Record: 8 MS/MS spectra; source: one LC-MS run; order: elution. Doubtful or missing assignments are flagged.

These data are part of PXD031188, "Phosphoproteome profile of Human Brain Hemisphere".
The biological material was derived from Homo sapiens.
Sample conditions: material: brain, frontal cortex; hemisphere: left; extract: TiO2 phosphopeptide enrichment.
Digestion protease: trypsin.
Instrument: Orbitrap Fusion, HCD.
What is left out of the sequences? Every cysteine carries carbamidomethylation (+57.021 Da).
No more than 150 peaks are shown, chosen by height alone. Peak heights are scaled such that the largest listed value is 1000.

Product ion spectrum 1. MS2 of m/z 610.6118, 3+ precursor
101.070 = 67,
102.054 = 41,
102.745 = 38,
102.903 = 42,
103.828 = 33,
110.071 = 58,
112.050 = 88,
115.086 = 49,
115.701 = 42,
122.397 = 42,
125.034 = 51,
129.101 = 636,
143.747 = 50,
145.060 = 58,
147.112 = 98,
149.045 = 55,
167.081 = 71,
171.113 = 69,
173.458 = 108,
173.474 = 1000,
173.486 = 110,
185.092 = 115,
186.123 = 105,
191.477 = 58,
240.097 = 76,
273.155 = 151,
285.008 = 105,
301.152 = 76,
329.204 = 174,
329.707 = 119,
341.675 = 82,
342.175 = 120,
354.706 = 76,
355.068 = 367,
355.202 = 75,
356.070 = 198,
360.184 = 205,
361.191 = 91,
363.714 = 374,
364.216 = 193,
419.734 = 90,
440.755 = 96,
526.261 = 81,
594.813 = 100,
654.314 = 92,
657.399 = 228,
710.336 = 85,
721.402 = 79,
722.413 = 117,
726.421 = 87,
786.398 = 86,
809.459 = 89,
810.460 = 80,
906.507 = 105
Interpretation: SGKSPS[+79.9663]PSPTS[+79.9663]PGSLRK
Est. probability: 0.50
Other contenders: SGKSPSPS[+79.9663]PTS[+79.9663]PGSLRK (0.35); SGKS[+79.9663]PSPSPTS[+79.9663]PGSLRK (0.10); SGKSPSPSPT[+79.9663]S[+79.9663]PGSLRK (0.05)
The doubt is over which residue is modified.
Precursor neutral mass: 1828.814 Da
Assigned peaks, assuming the first: 129.101 is y(1)-H2O, 363.714 is y(7)-H3PO4^2+, 657.399 is y(6), 360.184 is b(4), 364.216 is y(7)-H3PO4^2+ isotope, 329.204 is y(6)^2+, 273.155 is b(3), 342.175 is b(4)-H2O, 329.707 is y(6)^2+ isotope, 147.112 is y(1), 361.191 is b(4) isotope, 726.421 is y(7)-H3PO4, 710.336 is b(8)-H3PO4, 526.261 is b(6)-H3PO4, 145.060 is b(2)

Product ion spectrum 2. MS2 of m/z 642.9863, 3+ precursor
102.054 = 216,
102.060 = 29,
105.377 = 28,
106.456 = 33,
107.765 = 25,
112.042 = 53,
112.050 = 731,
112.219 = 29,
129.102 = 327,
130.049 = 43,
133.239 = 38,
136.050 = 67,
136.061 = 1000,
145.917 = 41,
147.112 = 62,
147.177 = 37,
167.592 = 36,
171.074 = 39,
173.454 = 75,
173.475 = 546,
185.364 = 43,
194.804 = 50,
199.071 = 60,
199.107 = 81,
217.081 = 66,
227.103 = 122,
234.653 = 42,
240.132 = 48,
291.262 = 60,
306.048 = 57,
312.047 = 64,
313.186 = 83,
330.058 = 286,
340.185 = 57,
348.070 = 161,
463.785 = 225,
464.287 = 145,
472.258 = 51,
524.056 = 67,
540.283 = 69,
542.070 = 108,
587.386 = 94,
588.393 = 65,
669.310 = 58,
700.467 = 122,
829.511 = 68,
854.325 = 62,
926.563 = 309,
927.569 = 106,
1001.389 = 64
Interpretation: KVSSSS[+79.9663]ESEPELAQLKK
Est. probability: 0.20
Other contenders: KVSSS[+79.9663]SESEPELAQLKK (0.20); KVSSSSES[+79.9663]EPELAQLKK (0.15); KVSS[+79.9663]SSESEPELAQLKK (0.15); none of these (0.30)
The doubt is over which residue is modified.
Precursor neutral mass: 1925.937 Da
Assigned peaks, assuming the first: 129.102 is y(1)-H2O, 926.563 is y(8), 463.785 is y(8)^2+, 102.054 is imm E, 464.287 is y(8)^2+ isotope, 700.467 is y(6), 927.569 is y(8) isotope, 587.386 is y(5), 829.511 is y(7), 588.393 is y(5) isotope, 854.325 is b(8)-H2O, 147.112 is y(1)

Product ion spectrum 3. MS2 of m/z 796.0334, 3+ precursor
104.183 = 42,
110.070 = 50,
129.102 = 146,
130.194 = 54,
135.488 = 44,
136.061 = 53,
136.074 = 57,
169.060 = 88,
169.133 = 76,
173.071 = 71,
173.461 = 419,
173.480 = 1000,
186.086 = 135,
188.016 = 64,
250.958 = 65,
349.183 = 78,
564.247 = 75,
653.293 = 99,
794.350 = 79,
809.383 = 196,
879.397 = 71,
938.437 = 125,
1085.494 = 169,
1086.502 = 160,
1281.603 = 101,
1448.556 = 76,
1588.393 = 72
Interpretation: GQSTGKGPPQS[+79.9663]PVFEGVYNNSR
Est. probability: 0.65
Other contenders: GQS[+79.9663]TGKGPPQSPVFEGVYNNSR (0.15); GQST[+79.9663]GKGPPQSPVFEGVYNNSR (0.05)
The doubt is over which residue is modified.
Precursor neutral mass: 2385.078 Da
Assigned peaks, assuming the first: 809.383 is y(7), 1085.494 is y(9), 1086.502 is y(9) isotope, 186.086 is b(2), 938.437 is y(8), 1281.603 is y(11), 653.293 is y(5), 169.060 is b(2)-NH3, 136.074 is imm Y

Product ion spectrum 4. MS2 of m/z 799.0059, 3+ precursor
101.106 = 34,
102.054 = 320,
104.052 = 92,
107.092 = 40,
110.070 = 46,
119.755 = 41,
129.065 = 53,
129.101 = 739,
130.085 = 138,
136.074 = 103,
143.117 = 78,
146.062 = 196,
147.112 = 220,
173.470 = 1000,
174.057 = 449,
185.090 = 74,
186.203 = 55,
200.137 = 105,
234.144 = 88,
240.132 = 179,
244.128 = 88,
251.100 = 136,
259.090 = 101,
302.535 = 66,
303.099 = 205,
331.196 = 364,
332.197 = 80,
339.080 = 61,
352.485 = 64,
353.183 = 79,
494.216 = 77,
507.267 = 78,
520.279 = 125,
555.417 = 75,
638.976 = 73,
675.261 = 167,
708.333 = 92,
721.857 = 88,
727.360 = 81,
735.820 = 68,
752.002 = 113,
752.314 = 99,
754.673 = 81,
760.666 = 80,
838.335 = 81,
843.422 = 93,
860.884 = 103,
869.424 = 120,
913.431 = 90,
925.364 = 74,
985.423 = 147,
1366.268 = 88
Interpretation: [+42.0106]-MEEKDYSEADGLSERTT[+79.9663]PSK
Est. probability: 0.55
Other contenders: [+42.0106]-MEEKDYSEADGLS[+79.9663]ERTTPSK (0.20); [+42.0106]-MEEKDYSEADGLSERT[+79.9663]TPSK (0.15)
The doubt is over which residue is modified.
Precursor neutral mass: 2393.996 Da
Assigned peaks, assuming the first: 129.101 is y(1)-H2O, 174.057 is b(1), 331.196 is y(3), 102.054 is imm E, 147.112 is y(1), 303.099 is b(2), 146.062 is a(1), 675.261 is b(5), 985.423 is y(8), 130.085 is y(1)-NH3, 136.074 is imm Y, 104.052 is imm M, 234.144 is y(2), 332.197 is y(3) isotope, 925.364 is b(7), 735.820 is y(13)^2+, 101.106 is imm K

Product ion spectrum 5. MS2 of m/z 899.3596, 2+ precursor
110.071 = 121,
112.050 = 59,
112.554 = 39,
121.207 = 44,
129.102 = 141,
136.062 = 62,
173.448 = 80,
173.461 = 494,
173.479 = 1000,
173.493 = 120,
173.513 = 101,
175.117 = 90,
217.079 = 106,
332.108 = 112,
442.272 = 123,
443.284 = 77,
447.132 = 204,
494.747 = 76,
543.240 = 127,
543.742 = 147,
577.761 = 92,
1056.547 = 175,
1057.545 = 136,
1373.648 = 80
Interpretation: TDDDVPS[+79.9663]LHS[+79.9663]EPVAR
Est. probability: 0.90
Molecular formula: C68H110N20O33P2; Calculated monoisotopic mass: 1796.7019 Da; Bond coverage: 5 of 14; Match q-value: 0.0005; Precursor neutral mass: 1796.705 Da
Assigned peaks: 447.132 is b(4), 442.272 is y(4), 110.071 is imm H, 332.108 is b(3), 217.079 is b(2), 577.761 is y(10)-H3PO4^2+, 175.117 is y(1)

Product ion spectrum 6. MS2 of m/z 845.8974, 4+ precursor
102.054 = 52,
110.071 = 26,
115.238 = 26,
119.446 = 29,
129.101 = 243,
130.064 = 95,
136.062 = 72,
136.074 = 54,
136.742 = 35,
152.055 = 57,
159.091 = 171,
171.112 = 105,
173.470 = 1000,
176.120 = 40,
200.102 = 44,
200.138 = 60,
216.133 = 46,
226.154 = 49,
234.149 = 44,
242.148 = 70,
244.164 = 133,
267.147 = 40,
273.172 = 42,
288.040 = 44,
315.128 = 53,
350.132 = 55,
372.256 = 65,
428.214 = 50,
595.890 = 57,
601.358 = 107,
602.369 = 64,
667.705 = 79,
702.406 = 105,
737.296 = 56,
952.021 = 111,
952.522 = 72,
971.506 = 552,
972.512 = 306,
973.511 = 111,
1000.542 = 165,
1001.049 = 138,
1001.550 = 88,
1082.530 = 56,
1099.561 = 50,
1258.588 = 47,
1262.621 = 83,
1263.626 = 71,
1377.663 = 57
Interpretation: SKSS[+79.9663]PTS[+79.9663]PTSCTPPPRPPVLEEWTSAAKPK
Est. probability: 0.20
Other contenders: SKSS[+79.9663]PTSPTSCT[+79.9663]PPPRPPVLEEWTSAAKPK (0.10); SKSSPTS[+79.9663]PTSCT[+79.9663]PPPRPPVLEEWTSAAKPK (0.10); SKSS[+79.9663]PTSPTS[+79.9663]CTPPPRPPVLEEWTSAAKPK (0.05); none of these (0.55)
The doubt is over which residue is modified.
Precursor neutral mass: 3379.560 Da
Assigned peaks, assuming the first: 129.101 is y(1)-H2O, 159.091 is imm W, 1000.542 is y(18)^2+, 1001.049 is y(18)^2+ isotope, 244.164 is y(2), 952.021 is y(17)^2+, 601.358 is y(6), 702.406 is y(7), 1001.550 is y(18)^2+ 2nd isotope, 952.522 is y(17)^2+ isotope, 372.256 is y(3), 102.054 is imm E, 226.154 is y(2)-H2O, 216.133 is b(2)

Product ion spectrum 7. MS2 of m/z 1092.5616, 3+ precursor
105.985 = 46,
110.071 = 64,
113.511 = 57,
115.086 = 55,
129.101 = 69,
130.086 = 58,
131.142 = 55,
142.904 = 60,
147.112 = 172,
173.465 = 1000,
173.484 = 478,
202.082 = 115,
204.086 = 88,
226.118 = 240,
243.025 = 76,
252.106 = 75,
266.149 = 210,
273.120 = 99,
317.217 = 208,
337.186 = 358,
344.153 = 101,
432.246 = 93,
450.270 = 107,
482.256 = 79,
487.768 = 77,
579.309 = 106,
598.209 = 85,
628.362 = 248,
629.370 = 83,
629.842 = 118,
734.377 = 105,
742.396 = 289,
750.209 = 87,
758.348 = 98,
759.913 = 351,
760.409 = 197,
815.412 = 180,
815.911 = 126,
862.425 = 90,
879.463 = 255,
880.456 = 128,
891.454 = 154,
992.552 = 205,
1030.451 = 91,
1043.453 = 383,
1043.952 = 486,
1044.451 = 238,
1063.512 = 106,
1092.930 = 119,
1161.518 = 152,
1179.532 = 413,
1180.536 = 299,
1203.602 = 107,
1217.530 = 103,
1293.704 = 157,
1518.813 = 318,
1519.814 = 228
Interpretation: NSAAATS[+79.9663]PKGTLPPAALEPQTTVIHNPVDGIK
Est. probability: 0.75
Other contenders: NSAAAT[+79.9663]SPKGTLPPAALEPQTTVIHNPVDGIK (0.10)
The doubt is over which residue is modified.
Precursor neutral mass: 3274.663 Da
Assigned peaks, assuming the first: 1179.532 is b(12), 337.186 is PPAA internal, 759.913 is y(14)^2+, 1518.813 is y(14), 1180.536 is b(12) isotope, 742.396 is y(7), 879.463 is y(8), 628.362 is y(6), 226.118 is PQ internal, 1519.814 is y(14) isotope, 266.149 is PPA internal, 317.217 is y(3), 992.552 is y(9), 760.409 is y(14)^2+ isotope, 147.112 is y(1), 1293.704 is y(12), 1161.518 is b(12)-H2O, 202.082 is b(2), 450.270 is PPAAL internal, 579.309 is PPAALE internal, 344.153 is b(4), 273.120 is b(3), 758.348 is b(16)^2+, 432.246 is y(4), 862.425 is y(8)-NH3, 629.370 is y(6) isotope, 482.256 is PAALE internal, 487.768 is y(9)-H2O^2+, 252.106 is HN internal, 129.101 is y(1)-H2O, 110.071 is imm H, 130.086 is y(1)-NH3

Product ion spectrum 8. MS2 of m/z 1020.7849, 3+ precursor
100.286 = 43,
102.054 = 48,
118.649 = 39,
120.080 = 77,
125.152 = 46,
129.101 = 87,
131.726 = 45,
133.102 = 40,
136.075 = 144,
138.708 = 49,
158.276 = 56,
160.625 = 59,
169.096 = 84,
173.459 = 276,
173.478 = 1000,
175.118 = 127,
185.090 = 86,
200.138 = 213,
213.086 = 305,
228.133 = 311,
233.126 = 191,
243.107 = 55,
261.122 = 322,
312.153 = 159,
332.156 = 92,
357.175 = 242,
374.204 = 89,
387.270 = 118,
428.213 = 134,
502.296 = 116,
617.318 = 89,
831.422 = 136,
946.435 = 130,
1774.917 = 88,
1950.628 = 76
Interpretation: NLEAPYIPDVSS[+79.9663]PSDTSNFDVDDDVLR
Est. probability: 0.40
Other contenders: NLEAPYIPDVSSPSDTS[+79.9663]NFDVDDDVLR (0.15); NLEAPYIPDVS[+79.9663]SPSDTSNFDVDDDVLR (0.10); NLEAPYIPDVSSPS[+79.9663]DTSNFDVDDDVLR (0.10); none of these (0.25)
The doubt is over which residue is modified.
Precursor neutral mass: 3059.333 Da
Assigned peaks, assuming the first: 228.133 is b(2), 357.175 is b(3), 200.138 is a(2), 312.153 is PDV internal, 136.075 is imm Y, 831.422 is y(7), 428.213 is b(4), 946.435 is y(8), 175.118 is y(1), 387.270 is y(3), 502.296 is y(4), 332.156 is APY internal, 617.318 is y(5), 374.204 is PYI internal, 120.080 is imm F, 102.054 is imm E